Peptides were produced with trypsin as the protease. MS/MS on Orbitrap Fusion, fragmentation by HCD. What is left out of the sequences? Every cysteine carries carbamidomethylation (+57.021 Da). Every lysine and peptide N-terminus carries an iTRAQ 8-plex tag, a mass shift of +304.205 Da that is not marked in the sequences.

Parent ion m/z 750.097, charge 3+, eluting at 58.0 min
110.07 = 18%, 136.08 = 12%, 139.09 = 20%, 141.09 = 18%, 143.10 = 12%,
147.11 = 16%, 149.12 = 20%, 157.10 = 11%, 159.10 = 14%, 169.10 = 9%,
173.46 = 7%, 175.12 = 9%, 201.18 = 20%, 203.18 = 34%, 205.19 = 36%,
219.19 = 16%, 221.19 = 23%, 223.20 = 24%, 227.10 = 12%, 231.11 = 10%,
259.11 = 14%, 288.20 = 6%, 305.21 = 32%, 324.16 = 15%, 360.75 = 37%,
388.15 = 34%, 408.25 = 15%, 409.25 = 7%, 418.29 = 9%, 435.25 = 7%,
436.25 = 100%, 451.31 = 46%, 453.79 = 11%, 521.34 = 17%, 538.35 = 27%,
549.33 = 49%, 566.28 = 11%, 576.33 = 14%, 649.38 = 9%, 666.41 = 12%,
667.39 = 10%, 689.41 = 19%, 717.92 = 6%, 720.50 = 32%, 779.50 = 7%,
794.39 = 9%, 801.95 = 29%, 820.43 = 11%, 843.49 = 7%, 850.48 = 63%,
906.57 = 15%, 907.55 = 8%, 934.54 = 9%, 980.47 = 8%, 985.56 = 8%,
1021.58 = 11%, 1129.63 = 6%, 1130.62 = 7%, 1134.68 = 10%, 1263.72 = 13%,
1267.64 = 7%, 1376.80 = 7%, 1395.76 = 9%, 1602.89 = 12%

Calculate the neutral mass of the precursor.
A neutral mass of 2247.269 Da follows from (m/z − 1.00728) × 3.

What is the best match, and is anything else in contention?
MLPPEIELDADLRK
Match confidence: 99%

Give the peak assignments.
451.31 is y1; 720.50 is y3; 360.75 is y3 2+; 906.57 is y5; 453.79 is y5 2+; 1021.58 is y6; 1134.68 is y7; 1263.72 is y8; 1376.80 is y9; 1602.89 is y11; 801.95 is y11 2+; 850.48 is y12 2+; 436.25 is b1; 549.33 is b2; 985.56 is b6; 1395.76 is b10-H2O; 408.25 is a1; 521.34 is a2; 227.10 is int PE; 324.16 is int PPE; 566.28 is int PPEIE

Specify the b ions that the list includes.
b1, b2 and b6.

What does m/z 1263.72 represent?
m/z 1263.72 is y8: the last 8 residues (ELDADLRK), charge 1+.

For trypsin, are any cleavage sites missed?
Missed after R13; count 1.